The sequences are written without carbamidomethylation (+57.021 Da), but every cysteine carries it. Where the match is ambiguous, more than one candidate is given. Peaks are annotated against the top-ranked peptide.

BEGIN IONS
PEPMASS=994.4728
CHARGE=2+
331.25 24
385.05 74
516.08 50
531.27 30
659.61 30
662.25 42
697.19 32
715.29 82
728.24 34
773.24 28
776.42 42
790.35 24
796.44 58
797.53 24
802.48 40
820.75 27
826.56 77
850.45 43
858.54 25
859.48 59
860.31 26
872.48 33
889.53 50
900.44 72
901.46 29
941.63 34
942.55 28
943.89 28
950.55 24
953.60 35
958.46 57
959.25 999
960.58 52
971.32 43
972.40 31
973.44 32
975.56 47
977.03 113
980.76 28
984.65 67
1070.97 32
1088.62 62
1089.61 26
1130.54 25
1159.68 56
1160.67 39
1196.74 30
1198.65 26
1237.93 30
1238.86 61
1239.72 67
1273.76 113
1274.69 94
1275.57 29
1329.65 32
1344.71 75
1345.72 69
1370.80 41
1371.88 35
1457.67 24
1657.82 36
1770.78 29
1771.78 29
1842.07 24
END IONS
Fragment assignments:
331.25: y3+ +LAK
531.27: y5+ +SI
659.61: y6+ +Q
796.44: y7+ +H
959.25: y8+ +Y
1088.62: y9+ +E
1159.68: y10+ +A
1273.76: y11+ +N
1344.71: y12+ +A
802.48: y14++ +MQ
385.05: b3+ +(-nh3)-QCI
516.08: b4+ +M
715.29: b6+ +QA
900.44: b8+ +NA
1329.65: b11+ +EYH
1457.67: b12+ +Q
1657.82: b14+ +SI
1770.78: b15+ +L
941.63: y8-H2O+
697.19: b6-H2O+
872.48: a8+
797.53: y7+ 13C
901.46: b8+ 13C
1089.61: y9+ 13C
1160.67: y10+ 13C
1274.69: y11+ 13C
1345.72: y12+ 13C
1771.78: b15+ 13C
Shortlist:
- (-nh3)-QCIMQANAEYHQSILAK [99%]
Modified residues: ammonia loss on the N-terminus; Calculated monoisotopic mass: 1986.9292 Da; Organism: Mus musculus; Observed mass: 1986.931 Da; Residues the ladder does not order: Q1-I3, S13-I14, A16-K17

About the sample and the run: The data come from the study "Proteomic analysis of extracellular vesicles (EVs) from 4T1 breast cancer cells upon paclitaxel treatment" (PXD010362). The sample was prepared from Mus musculus. The sample: strain: 4T1; material: extracellular vesicles; treatment: vehicle (cremophor); time: 72 h; medium: EV-depleted medium with 5% FBS. MS used: LTQ Orbitrap Elite. Fragment m/z values are accurate only to about 0.5.